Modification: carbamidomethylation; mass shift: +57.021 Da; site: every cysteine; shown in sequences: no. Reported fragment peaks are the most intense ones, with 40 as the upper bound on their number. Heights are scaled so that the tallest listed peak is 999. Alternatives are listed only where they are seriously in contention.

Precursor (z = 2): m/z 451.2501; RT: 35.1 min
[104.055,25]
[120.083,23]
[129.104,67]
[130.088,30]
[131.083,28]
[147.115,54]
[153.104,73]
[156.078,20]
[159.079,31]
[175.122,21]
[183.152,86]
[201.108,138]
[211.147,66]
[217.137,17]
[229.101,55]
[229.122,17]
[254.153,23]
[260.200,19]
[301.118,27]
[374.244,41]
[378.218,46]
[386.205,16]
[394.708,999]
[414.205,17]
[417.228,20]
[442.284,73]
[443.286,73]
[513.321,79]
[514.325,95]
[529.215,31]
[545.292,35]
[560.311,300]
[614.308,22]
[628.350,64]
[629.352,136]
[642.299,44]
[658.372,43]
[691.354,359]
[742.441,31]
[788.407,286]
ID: IPMGENLK
P(correct): 99%
Competing matches: none found
Formula: C39H68N10O12S
Calculated mass: 900.4739 Da
Explained intensity: 68%
Cleavages seen: 6 of 7
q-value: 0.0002
From protein: 2,3-bisphosphoglycerate-dependent phosphoglycerate mutase (gpmA, A0A2R8A334)
Protein's organism: Carnobacterium divergens
Measured neutral mass: 900.486 Da
Labelled peaks:
m/z 104.055: imm M
m/z 129.104: y1-H2O
m/z 130.088: y1-NH3
m/z 147.115: y1
m/z 183.152: a2
m/z 211.147: b2
m/z 260.200: y2
m/z 301.118: internal GEN
m/z 374.244: y3
m/z 394.708: y7 2+
m/z 414.205: internal GENL
m/z 529.215: internal PMGEN
m/z 560.311: y5
m/z 614.308: a6
m/z 642.299: b6
m/z 691.354: y6
m/z 788.407: y7

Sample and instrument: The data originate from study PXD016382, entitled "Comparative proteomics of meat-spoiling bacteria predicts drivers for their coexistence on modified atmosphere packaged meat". Experimental condition: material: bacterial cells; medium: meat simulation medium; time: exponential growth phase. Peptides were generated by digestion with trypsin. MS/MS on Q Exactive HF-X, fragmentation by HCD.